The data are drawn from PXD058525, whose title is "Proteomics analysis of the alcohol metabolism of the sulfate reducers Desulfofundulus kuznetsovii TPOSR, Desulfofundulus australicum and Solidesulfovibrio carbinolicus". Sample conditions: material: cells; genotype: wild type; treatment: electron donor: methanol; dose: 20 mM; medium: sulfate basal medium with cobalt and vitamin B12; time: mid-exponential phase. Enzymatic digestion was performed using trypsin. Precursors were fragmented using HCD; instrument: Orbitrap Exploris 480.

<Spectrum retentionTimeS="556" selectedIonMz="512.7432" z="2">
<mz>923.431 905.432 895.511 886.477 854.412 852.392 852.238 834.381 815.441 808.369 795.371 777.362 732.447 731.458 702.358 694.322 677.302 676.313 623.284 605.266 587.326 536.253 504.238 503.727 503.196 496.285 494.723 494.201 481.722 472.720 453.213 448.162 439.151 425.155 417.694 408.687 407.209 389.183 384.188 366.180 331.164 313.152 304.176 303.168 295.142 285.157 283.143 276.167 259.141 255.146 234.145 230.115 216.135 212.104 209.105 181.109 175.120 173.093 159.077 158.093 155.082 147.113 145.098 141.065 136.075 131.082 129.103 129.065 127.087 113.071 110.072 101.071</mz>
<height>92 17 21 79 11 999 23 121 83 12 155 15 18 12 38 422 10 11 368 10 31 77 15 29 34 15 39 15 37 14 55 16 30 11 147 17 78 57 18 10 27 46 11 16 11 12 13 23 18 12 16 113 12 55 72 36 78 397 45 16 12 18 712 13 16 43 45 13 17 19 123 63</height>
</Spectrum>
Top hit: TAGTASEMTR 0.99
Formula: C39H69N13O17S
Precursor mass error: +6.2 ppm
Explained intensity: 80%
Specificity: one end was not made by the enzyme
Fragment ions: 175.120 [y1], 276.167 [y2], 407.209 [y3], 536.253 [y4], 623.284 [y5], 694.322 [y6], 795.371 [y7], 852.392 [y8], 923.431 [y9], 173.093 [b2], 230.115 [b3], 331.164 [b4], 158.093 [y1-NH3], 259.141 [y2-NH3], 676.313 [y6-H2O], 677.302 [y6-NH3], 777.362 [y7-H2O], 389.183 [y7-H2O(2+)], 834.381 [y8-H2O], 417.694 [y8-H2O(2+)], 453.213 [y9-H2O(2+)], 155.082 [b2-H2O], 212.104 [b3-H2O], 313.152 [b4-H2O], 384.188 [b5-H2O], 145.098 [a2], 303.168 [a4], 101.071 [internal-AG-CO], 129.065 [internal-AG], 131.082 [internal-GT-CO], 141.065 [internal-GT-H2O], 159.077 [internal-GT]